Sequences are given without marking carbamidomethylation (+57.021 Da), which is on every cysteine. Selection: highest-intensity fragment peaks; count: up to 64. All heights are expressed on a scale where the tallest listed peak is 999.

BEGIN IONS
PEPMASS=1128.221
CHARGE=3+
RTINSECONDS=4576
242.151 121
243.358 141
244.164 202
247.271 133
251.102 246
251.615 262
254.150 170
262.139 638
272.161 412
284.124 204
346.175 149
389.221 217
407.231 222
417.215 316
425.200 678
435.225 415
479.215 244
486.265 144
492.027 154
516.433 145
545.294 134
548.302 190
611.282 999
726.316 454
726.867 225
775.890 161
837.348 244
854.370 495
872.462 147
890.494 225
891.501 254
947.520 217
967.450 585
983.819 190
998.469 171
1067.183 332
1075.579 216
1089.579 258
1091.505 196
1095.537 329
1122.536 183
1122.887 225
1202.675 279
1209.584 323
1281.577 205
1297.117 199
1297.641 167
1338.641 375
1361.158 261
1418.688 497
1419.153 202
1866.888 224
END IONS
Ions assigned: no assignments
Candidate sequences: unknown
Neutral mass: 3381.641 Da

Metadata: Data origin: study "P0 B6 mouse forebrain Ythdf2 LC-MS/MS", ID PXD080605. Taxon: Mus musculus. Peptides were produced with trypsin as the protease. Data were collected with HCD fragmentation on Q Exactive Plus.